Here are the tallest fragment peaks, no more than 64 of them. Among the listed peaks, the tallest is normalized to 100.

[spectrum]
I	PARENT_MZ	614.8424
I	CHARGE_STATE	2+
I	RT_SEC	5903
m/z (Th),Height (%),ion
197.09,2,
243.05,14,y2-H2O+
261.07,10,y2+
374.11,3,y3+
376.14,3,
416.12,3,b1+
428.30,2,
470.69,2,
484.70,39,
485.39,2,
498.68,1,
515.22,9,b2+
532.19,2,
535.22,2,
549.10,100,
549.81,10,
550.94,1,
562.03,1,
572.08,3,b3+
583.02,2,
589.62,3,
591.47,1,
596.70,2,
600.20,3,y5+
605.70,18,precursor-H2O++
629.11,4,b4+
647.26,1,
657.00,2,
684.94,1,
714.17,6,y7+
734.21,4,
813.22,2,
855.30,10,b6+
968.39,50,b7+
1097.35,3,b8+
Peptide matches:
* [TMT6plex]-WVGGPEIEL - near certain
Intensity explained: 42%; Source protein: T-complex protein 1 subunit epsilon (Cct5, P80316); Protein positions: 324-332; Taxon: Mus musculus; Precursor neutral mass: 1227.670 Da; Cleavage: one end was not made by the enzyme; Order not fixed by the main ion series: P5-E6

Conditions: Species sampled: Mus musculus. Digestion of the proteins employed trypsin. The fragments were produced by CID. Fragment m/z values are accurate only to about 0.5.